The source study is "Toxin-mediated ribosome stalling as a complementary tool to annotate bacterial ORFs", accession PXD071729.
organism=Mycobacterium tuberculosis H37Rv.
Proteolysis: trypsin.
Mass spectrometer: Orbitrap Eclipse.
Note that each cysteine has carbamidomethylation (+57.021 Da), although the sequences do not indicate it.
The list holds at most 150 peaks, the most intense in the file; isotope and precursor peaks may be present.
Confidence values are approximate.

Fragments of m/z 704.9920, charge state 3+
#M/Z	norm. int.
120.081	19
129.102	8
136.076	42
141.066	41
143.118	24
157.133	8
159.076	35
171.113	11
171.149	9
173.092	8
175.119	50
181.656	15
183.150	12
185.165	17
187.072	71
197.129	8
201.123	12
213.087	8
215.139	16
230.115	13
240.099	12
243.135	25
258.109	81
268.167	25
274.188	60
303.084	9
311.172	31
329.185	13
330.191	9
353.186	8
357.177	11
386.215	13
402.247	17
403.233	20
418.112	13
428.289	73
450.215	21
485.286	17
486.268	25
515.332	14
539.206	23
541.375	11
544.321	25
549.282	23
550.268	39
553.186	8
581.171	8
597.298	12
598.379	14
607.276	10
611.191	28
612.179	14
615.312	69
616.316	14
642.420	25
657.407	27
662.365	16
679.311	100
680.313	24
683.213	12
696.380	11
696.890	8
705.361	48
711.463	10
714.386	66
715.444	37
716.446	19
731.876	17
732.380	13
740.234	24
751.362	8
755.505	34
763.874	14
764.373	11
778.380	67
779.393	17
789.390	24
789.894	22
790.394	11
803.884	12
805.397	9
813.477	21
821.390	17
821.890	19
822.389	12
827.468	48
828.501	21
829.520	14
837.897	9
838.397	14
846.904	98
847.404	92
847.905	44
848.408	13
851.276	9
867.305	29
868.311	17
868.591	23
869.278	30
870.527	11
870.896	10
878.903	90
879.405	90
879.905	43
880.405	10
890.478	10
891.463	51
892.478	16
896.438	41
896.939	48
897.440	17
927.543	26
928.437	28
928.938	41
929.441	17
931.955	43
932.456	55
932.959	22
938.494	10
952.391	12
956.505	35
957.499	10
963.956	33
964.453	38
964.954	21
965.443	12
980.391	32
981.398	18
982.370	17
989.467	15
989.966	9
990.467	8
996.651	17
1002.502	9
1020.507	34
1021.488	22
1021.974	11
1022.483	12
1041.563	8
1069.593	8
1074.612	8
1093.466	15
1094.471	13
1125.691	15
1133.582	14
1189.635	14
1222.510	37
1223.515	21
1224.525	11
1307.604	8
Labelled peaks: 175.119 [y1 +R], 274.188 [y2 +V], 403.233 [y3 +E], 550.268 [y4 +M(+15.99)], 679.311 [y5 +E], 778.380 [y6 +V], 891.463 [y7 +L], 1020.507 [y8 +E], 1133.582 [y9 +L], 763.874 [y12++ +E(+21.98)EL], 821.390 [y13++ +D], 878.903 [y14++ +D], 928.437 [y15++ +V], 963.956 [y16++ +A], 187.072 [b2 +AD], 258.109 [b3 +A], 357.177 [b4 +V], 867.305 [b8], 980.391 [b9 +L], 1093.466 [b10 +L], 1222.510 [b11 +E], 486.268 [y4-CH4SO], 615.312 [y5-CH4SO], 714.386 [y6-CH4SO], 827.468 [y7-CH4SO], 956.505 [y8-CH4SO], 1002.502 [y8-H2O], 1069.593 [y9-CH4SO], 731.876 [y12-CH4SO++], 789.390 [y13-CH4SO++], 846.904 [y14-CH4SO++], 896.438 [y15-CH4SO++], 931.955 [y16-CH4SO++], 240.099 [b3-H2O], 159.076 [a2], 230.115 [a3], 329.185 [a4], 952.391 [a9], 616.316 [y5-CH4SO M+1], 680.313 [y5 M+1], 732.380 [y12-CH4SO++ M+1], 764.373 [y12++ M+1], 789.894 [y13-CH4SO++ M+1], 790.394 [y13-CH4SO++ M+2], 821.890 [y13++ M+1], 822.389 [y13++ M+2], 847.404 [y14-CH4SO++ M+1], 847.905 [y14-CH4SO++ M+2], 848.408 [y14-CH4SO++ M+3], 868.311 [b8 M+1], 879.405 [y14++ M+1], 879.905 [y14++ M+2], 880.405 [y14++ M+3], 896.939 [y15-CH4SO++ M+1], 897.440 [y15-CH4SO++ M+2], 928.938 [y15++ M+1], 929.441 [y15++ M+2], 932.456 [y16-CH4SO++ M+1], 932.959 [y16-CH4SO++ M+2], 964.453 [y16++ M+1], 964.954 [y16++ M+2], 981.398 [b9 M+1], 1094.471 [b10 M+1], 1223.515 [b11 M+1], 1224.525 [b11 M+2]
Proposed sequence: ADAVDDEELLELVEM(+15.99)EVR and a sodium ion in place of a proton (+21.982 Da), position not fixed by the fragments
How sure: probable
Close rivals: none found
Organism: Mycobacterium tuberculosis